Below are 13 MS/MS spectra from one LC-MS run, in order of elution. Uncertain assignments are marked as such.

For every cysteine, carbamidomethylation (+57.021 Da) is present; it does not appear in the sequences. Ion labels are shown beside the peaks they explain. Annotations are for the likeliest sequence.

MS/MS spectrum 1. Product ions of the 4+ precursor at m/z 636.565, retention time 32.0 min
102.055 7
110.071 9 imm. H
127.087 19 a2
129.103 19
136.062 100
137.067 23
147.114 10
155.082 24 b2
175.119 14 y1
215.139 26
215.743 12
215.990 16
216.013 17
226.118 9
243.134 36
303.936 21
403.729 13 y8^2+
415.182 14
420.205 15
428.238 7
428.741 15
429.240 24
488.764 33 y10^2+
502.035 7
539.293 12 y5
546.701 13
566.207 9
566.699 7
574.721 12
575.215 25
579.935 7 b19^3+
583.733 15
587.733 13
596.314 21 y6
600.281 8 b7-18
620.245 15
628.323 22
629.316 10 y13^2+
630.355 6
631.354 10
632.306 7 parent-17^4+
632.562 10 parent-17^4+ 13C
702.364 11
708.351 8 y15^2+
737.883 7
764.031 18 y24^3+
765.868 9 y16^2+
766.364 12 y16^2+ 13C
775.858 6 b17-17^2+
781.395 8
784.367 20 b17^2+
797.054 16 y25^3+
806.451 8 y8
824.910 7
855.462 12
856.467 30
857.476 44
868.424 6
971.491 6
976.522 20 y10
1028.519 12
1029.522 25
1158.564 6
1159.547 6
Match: GPVGP[+15.9949]HGPP[+15.9949]GKDGTSGHP[+15.9949]GPIGPP[+15.9949]GPR
Estimated probability: 0.20
Lower-ranked matches: GPVGPHGP[+15.9949]P[+15.9949]GKDGTSGHP[+15.9949]GPIGPP[+15.9949]GPR [0.10]
Same sequence; the site is what is uncertain.

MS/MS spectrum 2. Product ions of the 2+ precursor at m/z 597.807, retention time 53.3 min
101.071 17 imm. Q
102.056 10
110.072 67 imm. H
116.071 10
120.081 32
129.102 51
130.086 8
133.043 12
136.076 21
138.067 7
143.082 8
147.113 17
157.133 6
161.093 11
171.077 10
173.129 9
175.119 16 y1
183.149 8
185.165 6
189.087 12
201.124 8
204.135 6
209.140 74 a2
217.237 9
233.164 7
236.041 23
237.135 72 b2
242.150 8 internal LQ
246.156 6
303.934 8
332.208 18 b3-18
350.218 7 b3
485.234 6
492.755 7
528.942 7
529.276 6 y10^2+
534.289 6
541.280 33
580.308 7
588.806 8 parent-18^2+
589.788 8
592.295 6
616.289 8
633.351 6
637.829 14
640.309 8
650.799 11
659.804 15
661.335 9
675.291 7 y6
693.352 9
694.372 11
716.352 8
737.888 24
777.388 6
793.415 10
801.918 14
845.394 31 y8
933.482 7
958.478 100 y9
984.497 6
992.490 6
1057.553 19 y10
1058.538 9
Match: HVIGLQMGSN[-17.0265]R
Estimated probability: 0.45
Lower-ranked matches: HVIGLQ[-17.0265]MGSNR [0.25]
Same sequence; the site is what is uncertain.

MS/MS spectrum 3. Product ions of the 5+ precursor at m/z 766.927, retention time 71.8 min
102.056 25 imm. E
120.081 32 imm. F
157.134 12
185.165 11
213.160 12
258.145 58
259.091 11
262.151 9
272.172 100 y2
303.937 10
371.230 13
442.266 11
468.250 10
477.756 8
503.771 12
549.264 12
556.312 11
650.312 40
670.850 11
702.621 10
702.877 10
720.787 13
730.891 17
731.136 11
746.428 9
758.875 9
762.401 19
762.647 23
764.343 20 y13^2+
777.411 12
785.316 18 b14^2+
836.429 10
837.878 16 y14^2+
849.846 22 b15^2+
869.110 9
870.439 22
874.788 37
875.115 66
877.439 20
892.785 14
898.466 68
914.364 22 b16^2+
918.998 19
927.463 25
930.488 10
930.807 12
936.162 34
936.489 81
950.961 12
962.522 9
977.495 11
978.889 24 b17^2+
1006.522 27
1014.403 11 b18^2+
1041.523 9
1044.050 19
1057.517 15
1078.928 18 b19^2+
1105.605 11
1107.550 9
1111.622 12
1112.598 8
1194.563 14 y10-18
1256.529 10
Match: HSSVQGREN[+0.9840]GEEEEEEEAEFGEEDLFHQQGDPR
Estimated probability: 0.85
Lower-ranked matches: none in contention
Modifications: deamidation on N9
Share of listed intensity explained: 25%
Backbone bonds with an ion: 8 of 32

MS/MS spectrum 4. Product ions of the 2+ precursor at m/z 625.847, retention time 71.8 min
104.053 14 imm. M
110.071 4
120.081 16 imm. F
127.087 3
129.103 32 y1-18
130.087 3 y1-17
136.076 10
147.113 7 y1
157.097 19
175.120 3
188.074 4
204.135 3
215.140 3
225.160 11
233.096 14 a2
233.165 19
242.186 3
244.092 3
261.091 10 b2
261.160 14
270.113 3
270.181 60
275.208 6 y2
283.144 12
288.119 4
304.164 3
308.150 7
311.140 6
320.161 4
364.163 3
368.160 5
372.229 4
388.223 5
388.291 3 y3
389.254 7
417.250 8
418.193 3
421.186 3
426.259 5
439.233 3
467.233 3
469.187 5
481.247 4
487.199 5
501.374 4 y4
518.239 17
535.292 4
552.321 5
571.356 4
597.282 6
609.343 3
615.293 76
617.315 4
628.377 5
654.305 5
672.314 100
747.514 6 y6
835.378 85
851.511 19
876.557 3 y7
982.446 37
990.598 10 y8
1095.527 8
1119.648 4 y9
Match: MENEFVLIKK
Estimated probability: 0.90
Lower-ranked matches: none in contention
Modifications: none
Share of listed intensity explained: 17%
Backbone bonds with an ion: 8 of 9

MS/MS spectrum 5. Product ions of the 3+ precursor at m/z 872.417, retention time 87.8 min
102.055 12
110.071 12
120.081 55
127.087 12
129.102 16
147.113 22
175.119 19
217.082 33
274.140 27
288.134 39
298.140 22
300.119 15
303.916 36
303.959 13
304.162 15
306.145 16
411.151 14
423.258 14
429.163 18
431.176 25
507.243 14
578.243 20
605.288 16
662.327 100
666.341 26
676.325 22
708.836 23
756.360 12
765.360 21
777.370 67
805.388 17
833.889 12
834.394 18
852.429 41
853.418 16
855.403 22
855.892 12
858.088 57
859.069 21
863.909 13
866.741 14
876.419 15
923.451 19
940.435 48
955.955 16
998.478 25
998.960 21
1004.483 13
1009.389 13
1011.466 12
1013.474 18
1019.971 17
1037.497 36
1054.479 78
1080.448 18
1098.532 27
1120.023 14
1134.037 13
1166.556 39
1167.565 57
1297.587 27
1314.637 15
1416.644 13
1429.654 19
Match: not identified

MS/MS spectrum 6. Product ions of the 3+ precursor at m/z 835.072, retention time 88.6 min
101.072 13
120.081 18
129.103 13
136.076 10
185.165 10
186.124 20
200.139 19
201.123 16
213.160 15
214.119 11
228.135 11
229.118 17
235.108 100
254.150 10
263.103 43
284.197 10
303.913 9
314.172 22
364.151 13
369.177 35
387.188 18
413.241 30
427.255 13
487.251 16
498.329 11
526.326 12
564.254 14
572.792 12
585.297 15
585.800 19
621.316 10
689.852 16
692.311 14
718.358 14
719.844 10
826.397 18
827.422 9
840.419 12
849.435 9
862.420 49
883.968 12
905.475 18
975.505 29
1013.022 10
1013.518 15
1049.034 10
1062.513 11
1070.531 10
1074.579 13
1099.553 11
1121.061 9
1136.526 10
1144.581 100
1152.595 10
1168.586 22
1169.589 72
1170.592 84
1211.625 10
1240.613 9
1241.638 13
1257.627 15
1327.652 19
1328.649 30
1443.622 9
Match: unassigned

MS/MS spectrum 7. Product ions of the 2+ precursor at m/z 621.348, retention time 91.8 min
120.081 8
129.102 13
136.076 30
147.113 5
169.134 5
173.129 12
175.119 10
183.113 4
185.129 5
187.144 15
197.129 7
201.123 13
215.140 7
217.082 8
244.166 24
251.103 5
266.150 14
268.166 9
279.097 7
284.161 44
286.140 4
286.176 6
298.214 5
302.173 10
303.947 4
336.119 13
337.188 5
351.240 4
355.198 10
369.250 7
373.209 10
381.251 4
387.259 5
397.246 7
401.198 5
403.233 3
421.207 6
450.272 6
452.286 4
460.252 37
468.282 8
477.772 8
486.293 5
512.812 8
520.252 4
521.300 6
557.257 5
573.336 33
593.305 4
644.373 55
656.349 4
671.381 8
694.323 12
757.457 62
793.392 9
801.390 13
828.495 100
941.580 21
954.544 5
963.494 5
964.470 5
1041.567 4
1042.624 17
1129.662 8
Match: no peptide assigned

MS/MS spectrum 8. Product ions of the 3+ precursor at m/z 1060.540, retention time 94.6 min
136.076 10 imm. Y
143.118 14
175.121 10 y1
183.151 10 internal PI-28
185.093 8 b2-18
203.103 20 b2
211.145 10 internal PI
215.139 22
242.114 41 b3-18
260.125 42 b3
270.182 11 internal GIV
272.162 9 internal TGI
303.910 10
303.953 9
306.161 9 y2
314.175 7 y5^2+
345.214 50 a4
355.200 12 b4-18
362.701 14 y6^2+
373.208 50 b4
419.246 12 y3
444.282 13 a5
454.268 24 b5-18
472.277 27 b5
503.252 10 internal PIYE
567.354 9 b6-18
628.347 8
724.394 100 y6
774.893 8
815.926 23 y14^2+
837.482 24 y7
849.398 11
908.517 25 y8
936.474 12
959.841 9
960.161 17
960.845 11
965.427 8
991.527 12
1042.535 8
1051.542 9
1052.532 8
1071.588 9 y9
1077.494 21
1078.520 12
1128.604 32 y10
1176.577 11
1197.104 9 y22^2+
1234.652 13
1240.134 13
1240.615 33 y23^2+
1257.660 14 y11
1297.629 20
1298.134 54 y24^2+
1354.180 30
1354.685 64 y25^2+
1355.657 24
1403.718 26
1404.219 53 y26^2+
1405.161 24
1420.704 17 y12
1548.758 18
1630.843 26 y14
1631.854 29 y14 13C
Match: TTGIVLDSGDGVTHN[-17.0265]VPIYEGYALPHAIMR
Estimated probability: 0.65
Lower-ranked matches: none in contention

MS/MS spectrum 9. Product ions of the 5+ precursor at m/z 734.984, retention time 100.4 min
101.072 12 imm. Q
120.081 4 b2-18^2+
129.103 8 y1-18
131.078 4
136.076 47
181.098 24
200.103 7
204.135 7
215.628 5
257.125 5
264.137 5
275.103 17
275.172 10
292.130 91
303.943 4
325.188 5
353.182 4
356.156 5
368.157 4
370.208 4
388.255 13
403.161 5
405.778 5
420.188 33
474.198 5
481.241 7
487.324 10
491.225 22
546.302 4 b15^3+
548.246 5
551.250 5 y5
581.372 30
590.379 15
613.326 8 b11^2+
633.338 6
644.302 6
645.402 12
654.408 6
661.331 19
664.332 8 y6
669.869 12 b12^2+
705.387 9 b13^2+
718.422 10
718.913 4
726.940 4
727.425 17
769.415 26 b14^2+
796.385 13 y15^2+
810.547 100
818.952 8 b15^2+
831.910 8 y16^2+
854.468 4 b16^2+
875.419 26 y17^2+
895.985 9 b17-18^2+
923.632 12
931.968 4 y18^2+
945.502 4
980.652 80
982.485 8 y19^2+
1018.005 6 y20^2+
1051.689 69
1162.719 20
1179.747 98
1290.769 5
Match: KQSKPVTTPEEIAQVATISAN[+0.9840]GDKDIGNIISDAMK
Estimated probability: 0.65
Lower-ranked matches: KQSKPVTTPEEIAQVATISANGDKDIGN[+0.9840]IISDAMK [0.15]
Same sequence; the site is what is uncertain.

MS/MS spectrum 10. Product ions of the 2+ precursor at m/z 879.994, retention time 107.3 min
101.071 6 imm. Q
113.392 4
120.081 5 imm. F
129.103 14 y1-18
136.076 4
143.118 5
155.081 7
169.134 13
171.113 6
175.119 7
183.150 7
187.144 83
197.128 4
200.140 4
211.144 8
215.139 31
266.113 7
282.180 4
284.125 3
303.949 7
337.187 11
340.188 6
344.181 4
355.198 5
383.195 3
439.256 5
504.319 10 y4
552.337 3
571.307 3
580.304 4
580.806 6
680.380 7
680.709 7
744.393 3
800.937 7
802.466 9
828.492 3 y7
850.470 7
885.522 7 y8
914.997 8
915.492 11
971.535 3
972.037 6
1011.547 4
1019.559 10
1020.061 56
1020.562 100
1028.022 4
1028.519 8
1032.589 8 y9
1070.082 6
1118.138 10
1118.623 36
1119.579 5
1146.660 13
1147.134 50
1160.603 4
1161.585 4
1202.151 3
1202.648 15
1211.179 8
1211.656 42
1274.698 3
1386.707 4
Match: IAK[+43.0058]EEIFGPVQPLFK
Estimated probability: 0.25
Lower-ranked matches: IAKEEIFGPVQPLFK[+43.0058] [0.15]
Same sequence; the site is what is uncertain.

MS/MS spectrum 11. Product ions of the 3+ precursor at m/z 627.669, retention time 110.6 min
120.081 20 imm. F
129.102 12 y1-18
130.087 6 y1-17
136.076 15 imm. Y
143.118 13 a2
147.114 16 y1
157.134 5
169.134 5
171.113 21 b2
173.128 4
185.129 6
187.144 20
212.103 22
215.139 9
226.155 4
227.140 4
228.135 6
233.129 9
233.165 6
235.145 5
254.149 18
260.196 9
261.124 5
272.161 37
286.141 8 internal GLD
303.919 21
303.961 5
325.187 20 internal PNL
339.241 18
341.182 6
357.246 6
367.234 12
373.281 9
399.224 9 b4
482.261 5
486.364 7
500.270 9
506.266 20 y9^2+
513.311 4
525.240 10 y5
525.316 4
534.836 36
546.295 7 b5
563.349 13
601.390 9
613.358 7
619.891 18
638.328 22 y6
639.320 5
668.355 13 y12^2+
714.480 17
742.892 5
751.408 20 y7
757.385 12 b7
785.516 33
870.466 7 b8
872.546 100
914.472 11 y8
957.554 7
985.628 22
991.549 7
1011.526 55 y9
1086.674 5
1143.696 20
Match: LGLDFPNLPYLID[-18.0106]GSHK
Estimated probability: 0.55
Lower-ranked matches: LGLDFPNLPYLIDGS[-18.0106]HK [0.30]
Same sequence; the site is what is uncertain.

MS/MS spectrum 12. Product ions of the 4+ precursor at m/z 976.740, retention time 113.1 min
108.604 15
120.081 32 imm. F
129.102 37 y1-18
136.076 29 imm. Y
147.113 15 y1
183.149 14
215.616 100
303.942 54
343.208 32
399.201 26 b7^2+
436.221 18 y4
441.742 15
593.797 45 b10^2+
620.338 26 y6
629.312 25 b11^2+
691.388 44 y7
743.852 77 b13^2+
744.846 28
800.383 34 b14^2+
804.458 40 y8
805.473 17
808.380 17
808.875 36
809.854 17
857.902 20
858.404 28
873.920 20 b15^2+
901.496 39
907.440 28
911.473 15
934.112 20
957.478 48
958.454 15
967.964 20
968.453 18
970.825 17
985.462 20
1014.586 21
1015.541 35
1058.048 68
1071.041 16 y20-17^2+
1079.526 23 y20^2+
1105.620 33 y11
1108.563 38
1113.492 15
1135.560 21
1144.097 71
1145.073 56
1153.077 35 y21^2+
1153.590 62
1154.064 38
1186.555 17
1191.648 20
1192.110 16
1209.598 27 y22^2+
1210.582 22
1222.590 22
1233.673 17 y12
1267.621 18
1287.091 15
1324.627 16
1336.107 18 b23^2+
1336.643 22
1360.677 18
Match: YGVKPHDIFEANDLFENTN[+0.9840]HTQVQSTLLALASMAK
Estimated probability: 0.45
Lower-ranked matches: YGVKPHDIFEANDLFEN[+0.9840]TNHTQVQSTLLALASMAK [0.35]; YGVKPHDIFEANDLFENTNHTQ[+0.9840]VQSTLLALASMAK [0.05]
Same sequence; the site is what is uncertain.

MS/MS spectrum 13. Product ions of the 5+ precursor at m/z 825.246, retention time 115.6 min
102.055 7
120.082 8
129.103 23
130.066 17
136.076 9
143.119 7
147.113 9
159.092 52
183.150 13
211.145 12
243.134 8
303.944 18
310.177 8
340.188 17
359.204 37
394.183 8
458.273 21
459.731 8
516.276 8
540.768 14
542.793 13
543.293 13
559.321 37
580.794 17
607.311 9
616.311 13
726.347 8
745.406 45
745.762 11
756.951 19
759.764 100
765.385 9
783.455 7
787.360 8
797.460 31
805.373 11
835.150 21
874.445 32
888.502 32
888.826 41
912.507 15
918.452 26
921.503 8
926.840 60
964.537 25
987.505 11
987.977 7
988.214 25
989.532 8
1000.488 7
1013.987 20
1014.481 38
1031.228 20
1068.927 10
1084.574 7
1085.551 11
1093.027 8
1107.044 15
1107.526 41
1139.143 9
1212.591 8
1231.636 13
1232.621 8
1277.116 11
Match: no reliable match

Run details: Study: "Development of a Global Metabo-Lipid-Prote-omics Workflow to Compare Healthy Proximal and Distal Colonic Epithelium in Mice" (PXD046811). The sample derives from Mus musculus. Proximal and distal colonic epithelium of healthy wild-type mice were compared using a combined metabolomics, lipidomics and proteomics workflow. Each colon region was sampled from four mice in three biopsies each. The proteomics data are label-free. Peptides were produced with trypsin as the protease. For these measurements the instrument was Q Exactive HF-X and fragmentation was done by HCD.